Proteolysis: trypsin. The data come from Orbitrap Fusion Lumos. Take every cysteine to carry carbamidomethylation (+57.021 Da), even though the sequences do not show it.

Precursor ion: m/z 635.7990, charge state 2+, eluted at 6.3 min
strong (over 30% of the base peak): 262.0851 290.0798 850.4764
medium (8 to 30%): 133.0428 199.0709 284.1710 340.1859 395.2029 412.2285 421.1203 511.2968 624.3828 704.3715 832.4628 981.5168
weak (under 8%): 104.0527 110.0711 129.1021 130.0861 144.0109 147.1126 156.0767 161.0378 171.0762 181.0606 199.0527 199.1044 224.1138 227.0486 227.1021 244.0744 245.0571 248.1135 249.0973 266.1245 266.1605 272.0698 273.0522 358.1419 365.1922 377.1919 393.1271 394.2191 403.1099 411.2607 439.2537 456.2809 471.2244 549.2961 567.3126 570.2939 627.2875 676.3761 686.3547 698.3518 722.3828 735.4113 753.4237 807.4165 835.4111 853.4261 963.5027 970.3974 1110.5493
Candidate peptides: {"CEMPELVQHK": 0.99}
PTMs: only the fixed ones; Theoretical neutral mass: 1269.5846 Da; Precursor error: -0.9 ppm; Explained intensity: 86%; Backbone bonds with an ion: 9 of 9; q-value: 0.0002; Stretches of unproven order: none
Fragment annotation: 147.1126 y1 +K; 284.1710 y2 +H; 412.2285 y3 +Q; 511.2968 y4 +V; 624.3828 y5 +L; 753.4237 y6 +E; 850.4764 y7 +P; 981.5168 y8 +M; 1110.5493 y9 +E; 290.0798 b2 +CE; 421.1203 b3 +M; 129.1021 y1-H2O; 130.0861 y1-NH3; 266.1605 y2-H2O; 394.2191 y3-H2O; 395.2029 y3-NH3; 735.4113 y6-H2O; 832.4628 y7-H2O; 963.5027 y8-H2O; 272.0698 b2-H2O; 403.1099 b3-H2O; 970.3974 b8-NH3; 133.0428 a1; 262.0851 a2; 393.1271 a3; 627.2875 precursor-NH3 2+; 227.1021 int PE; 266.1245 int QH; 340.1859 int PEL; 358.1419 int EMP; 365.1922 int VQH; 439.2537 int PELV; 471.2244 int MPEL; 567.3126 int PELVQ; 704.3715 int PELVQH; 104.0527 M immonium; 110.0711 H immonium